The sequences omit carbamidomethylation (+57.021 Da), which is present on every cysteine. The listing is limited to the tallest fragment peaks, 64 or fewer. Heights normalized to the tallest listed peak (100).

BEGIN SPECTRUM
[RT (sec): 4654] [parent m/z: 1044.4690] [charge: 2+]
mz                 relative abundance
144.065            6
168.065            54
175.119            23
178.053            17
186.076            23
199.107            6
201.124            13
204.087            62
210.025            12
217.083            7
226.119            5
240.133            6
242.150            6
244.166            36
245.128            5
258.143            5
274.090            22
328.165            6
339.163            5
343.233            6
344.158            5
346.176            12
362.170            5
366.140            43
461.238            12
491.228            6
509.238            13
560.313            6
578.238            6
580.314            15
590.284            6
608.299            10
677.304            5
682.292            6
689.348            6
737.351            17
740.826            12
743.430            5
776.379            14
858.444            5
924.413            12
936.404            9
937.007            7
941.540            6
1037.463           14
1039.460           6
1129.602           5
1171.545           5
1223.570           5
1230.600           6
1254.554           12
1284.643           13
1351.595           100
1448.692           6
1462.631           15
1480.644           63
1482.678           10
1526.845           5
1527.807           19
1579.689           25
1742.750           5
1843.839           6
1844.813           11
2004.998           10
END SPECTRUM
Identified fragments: 175.12 -> y1; 682.29 -> y5; 924.41 -> y7; 1039.46 -> y8; 1254.55 -> y10; 1351.60 -> y11; 1480.64 -> y12; 740.83 -> y12^2+; 1579.69 -> y13; 1742.75 -> y14; 1843.84 -> y15; 245.13 -> b2; 346.18 -> b3; 509.24 -> b4; 608.30 -> b5; 737.35 -> b6; 1462.63 -> y12-H2O; 328.17 -> b3-H2O; 491.23 -> b4-H2O; 580.31 -> a5; 344.16 -> internal PTY-H2O; 362.17 -> internal PTY; 461.24 -> internal PTYV; 590.28 -> internal PTYVE
Peptide candidates: {"FPTYVEPTNDEICEAFR": 0.99}
Modifications: only the fixed ones; Theoretical neutral mass: 2086.9306 Da; Precursor mass error: -3.4 ppm; Cleavages seen: 10 of 16; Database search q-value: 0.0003; Precursor neutral mass: 2086.923 Da; Cleavage: one end was not made by the enzyme

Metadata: Source species: Homo sapiens. Protein digestion was performed with trypsin. The instrument was Q Exactive HF.